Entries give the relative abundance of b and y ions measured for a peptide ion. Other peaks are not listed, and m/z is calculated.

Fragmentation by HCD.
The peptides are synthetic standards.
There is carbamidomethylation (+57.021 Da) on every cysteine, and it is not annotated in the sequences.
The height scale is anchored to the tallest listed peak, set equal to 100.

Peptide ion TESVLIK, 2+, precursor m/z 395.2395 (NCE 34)
147.113 = 100 y1
231.098 = 47 b2
260.197 = 87 y2
318.130 = 9 b3
373.281 = 55 y3
417.198 = 1 b4
472.349 = 13 y4
530.282 = 1 b5
559.381 = 89 y5
688.424 = 25 y6

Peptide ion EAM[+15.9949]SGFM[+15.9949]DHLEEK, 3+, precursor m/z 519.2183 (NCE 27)
147.113 = 5 y1
201.087 = 3 b2
276.155 = 13 y2
328.174 = 2 y5^2+
348.122 = 3 b3
385.688 = 3 y6^2+
405.198 = 4 y3
459.205 = 10 y7^2+
518.282 = 4 y4
532.740 = 16 y8^2+
561.250 = 49 y9^2+
604.766 = 100 y10^2+
655.341 = 4 y5
678.284 = 19 y11^2+
713.802 = 2 y12^2+
770.368 = 5 y6
917.403 = 4 y7
1064.472 = 1 y8
1121.493 = 1 y9

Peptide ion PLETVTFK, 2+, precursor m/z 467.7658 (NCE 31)
147.113 = 26 y1
211.144 = 47 b2
294.181 = 25 y2
340.187 = 20 b3
395.229 = 30 y3
441.234 = 8 b4
494.297 = 9 y4
540.303 = 4 b5
595.345 = 29 y5
641.350 = 5 b6
724.388 = 100 y6
837.472 = 71 y7

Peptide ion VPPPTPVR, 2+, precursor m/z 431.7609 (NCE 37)
175.119 = 7 y1
197.128 = 14 b2
274.187 = 1 y2
285.174 = 9 y5^2+
294.181 = 1 b3
333.700 = 48 y6^2+
371.240 = 11 y3
382.227 = 9 y7^2+
472.288 = 6 y4
492.282 = 2 b5
569.341 = 52 y5
666.393 = 100 y6
763.446 = 4 y7

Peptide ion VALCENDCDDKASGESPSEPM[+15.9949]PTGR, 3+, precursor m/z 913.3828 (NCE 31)
171.113 = 67 b2
175.119 = 8 y1
232.140 = 5 y2
284.197 = 25 b3
337.668 = 19 y6^2+
430.241 = 55 y4
444.228 = 8 b4
494.232 = 46 y9^2+
537.748 = 15 y10^2+
577.276 = 7 y5
674.329 = 100 y6
802.340 = 5 b7
803.372 = 10 y7
831.375 = 7 y16^2+
890.404 = 19 y8
968.904 = 7 y18^2+
987.456 = 74 y9
1026.418 = 9 y19^2+
1074.488 = 29 y10
1083.439 = 24 y20^2+
1147.960 = 14 y21^2+
1203.531 = 5 y11
1227.976 = 28 y22^2+
1260.552 = 17 y12
1320.036 = 7 y24^2+
1320.520 = 6 b11
1347.584 = 15 y13
1418.622 = 14 y14